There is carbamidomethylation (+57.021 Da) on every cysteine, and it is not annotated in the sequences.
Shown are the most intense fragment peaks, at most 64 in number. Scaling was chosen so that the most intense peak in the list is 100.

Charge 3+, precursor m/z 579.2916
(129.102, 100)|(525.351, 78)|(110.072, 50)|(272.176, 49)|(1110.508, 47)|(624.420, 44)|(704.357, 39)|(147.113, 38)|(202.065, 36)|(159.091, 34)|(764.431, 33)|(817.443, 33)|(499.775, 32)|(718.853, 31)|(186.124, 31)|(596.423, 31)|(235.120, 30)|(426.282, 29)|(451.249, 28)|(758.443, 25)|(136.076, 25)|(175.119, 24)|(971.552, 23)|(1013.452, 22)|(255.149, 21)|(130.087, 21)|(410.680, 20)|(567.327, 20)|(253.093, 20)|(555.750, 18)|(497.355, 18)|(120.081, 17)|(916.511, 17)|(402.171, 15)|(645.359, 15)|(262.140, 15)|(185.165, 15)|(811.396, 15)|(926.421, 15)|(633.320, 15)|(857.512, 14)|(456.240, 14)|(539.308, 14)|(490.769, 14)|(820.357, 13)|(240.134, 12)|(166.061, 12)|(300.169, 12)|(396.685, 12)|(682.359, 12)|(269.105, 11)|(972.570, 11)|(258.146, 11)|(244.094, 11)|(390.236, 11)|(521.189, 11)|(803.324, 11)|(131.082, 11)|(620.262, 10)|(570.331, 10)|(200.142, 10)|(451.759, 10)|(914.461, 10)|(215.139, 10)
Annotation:
mz,ion
110.072,imm H
129.102,y1-H2O
130.087,y1-NH3
147.113,y1
159.091,imm W
262.140,y2
272.176,a2
300.169,b2
390.236,y3
410.680,b6 2+
521.189,internal-HDMH
633.320,y5
704.357,y6
718.853,y12 2+
817.443,y7
820.357,b6
916.511,y8
Leading candidate: WIHDMHVIANEKDK
ID confidence: confident, 99%
Modified residues: none; Calculated mass: 1734.8512 Da; Error: +1.0 ppm; Backbone bonds with an ion: 8 of 13; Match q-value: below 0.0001; Protein match: Dyp-type peroxidase C-terminal domain-containing protein (DPMN_065845, A0A9D4BSD4); Location: 257-270; Precursor neutral mass: 1734.853 Da
Likely interfering peptide: GKNVIEQLGAK, 2+, precursor 578.84. Ions: b2 186.124, y6 645.359, y7 758.443, y8 857.512, y9 971.552

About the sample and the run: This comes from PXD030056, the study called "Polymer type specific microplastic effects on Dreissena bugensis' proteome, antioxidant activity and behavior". This sample is of Dreissena rostriformis bugensis origin. Experimental condition: material: digestive gland. For digestion, trypsin was used. The mass spectrometer used for acquisition was Q Exactive HF-X.